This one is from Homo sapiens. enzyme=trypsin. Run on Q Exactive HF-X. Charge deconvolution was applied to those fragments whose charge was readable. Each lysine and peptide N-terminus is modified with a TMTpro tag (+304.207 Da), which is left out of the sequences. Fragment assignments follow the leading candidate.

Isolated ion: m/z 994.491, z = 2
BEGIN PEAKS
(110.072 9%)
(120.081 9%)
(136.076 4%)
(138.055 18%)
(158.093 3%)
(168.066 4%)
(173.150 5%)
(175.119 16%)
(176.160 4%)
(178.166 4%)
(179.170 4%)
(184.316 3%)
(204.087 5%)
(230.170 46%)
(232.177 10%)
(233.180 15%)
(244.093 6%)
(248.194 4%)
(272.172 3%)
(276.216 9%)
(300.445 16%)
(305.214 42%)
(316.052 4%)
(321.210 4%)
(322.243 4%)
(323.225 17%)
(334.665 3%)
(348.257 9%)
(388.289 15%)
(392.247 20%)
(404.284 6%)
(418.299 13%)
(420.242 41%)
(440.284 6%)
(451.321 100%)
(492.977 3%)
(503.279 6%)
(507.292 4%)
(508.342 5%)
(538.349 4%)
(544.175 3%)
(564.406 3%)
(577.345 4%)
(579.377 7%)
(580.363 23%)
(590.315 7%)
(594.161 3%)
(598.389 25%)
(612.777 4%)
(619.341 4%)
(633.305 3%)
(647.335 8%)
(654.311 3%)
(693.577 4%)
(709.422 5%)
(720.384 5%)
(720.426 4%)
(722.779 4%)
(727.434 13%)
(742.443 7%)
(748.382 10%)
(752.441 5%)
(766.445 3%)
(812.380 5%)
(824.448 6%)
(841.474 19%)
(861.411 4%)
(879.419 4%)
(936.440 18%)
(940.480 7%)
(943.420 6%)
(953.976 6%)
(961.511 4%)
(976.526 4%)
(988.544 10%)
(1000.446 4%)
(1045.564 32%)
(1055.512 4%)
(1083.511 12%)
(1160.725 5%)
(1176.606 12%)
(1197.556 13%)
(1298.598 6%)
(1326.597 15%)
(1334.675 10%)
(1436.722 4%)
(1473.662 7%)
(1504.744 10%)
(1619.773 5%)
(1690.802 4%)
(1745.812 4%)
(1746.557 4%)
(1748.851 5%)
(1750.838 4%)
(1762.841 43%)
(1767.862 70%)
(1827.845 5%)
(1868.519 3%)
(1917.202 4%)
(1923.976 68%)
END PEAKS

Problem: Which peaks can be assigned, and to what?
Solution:
- y1, 451.32
- y2, 598.39
- y3, 727.43
- y4, 841.47
- y5, 988.54
- y6, 1045.56
- y7, 1176.61
- y9, 1334.68
- b1, 420.24
- b3, 654.31
- b5, 812.38
- b6, 943.42
- b7, 1000.45
- y3-H2O, 709.42
- y4-NH3, 824.45
- y11-CH4SO, 1504.74
- b2-CH4SO, 503.28
- b3-CH4SO, 590.32
- b4-CH4SO, 647.34
- b5-CH4SO, 748.38
- b6-CH4SO, 879.42
- b7-CH4SO, 936.44
- b8-CH4SO, 1083.51
- b9-CH4SO, 1197.56
- b10-CH4SO, 1326.60
- b11-CH4SO, 1473.66
- a1, 392.25
- immonium F, 120.08
- cleaved tag, 305.21

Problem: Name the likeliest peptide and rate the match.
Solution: DM(ox)SGTMGFNEFK
Conf.: 99%

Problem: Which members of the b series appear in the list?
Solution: b1, b3, b5, b6 and b7.

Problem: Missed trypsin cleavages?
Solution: Zero.

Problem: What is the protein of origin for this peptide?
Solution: Sorcin (SRI, P30626), residues 85 to 96.